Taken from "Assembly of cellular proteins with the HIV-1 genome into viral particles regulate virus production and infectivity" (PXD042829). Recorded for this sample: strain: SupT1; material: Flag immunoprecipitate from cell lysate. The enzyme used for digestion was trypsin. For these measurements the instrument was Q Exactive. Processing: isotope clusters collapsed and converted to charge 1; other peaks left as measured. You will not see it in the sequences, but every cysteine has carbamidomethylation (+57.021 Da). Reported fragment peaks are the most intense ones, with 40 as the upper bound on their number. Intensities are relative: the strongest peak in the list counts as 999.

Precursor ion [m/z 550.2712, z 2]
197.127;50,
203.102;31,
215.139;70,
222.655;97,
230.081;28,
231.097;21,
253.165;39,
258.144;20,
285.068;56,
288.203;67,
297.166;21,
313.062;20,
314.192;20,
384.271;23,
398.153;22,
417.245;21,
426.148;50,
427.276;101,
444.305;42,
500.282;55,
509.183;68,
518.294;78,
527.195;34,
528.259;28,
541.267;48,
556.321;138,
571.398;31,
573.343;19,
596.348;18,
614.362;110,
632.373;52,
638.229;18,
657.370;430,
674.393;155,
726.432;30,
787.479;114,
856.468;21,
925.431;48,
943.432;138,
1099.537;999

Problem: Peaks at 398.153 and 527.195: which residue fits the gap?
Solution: The interval measures 129.042 and matches glutamate (E), residue mass 129.043.

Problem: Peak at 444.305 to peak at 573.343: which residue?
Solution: Taking the difference yields 129.038, in agreement with glutamate (E), residue mass 129.043.

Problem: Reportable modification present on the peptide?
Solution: Yes. Modification(s): acetylation on the N-terminus.

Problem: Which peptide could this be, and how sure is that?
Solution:
1) [+42.0106]-EPEEERIR	99%

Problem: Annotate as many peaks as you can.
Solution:
288.203,y2
398.153,b3
427.276,y3-NH3
444.305,y3
509.183,b4-H2O
527.195,b4
541.267,parent-H2O(2+)
556.321,y4-NH3
573.343,y4
638.229,b5-H2O
925.431,b7
1099.537,parent

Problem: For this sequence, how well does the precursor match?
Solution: The m/z should be 550.2726 in theory, so the error is -2.5 ppm.